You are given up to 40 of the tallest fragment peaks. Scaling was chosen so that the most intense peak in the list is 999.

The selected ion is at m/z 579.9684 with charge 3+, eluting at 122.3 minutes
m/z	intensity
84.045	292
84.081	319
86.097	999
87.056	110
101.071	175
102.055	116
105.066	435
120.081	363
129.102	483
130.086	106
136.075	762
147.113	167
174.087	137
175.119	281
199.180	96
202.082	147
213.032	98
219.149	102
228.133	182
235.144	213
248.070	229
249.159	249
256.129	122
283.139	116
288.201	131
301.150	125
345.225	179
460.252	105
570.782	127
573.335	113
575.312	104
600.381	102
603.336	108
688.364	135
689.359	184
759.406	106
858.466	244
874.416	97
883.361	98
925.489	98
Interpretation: SC(cam)VQQPLFESSLSKK 0.60
Observed mass: 1736.883 Da
Peaks accounted for: y1+ 147.113, y8+ 925.489, b2+ 248.070, y1-H2O+ 129.102, y1-NH3+ 130.086, imm E-H2O 84.045, imm K-NH3 84.081, imm L/I 86.097, imm Q 101.071, imm E 102.055, imm F 120.081

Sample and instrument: The sample was sourced from Trichoplax sp. H2. Metaproteomics of whole Trichoplax H2 animals hosting two intracellular bacterial symbionts. Pooled samples of 10 or 30 individuals were analysed to characterise symbiont physiology. No experimental contrast between conditions is designed. Sample details: material: whole animals. The sample was digested using trypsin. Instrument: Q Exactive, HCD.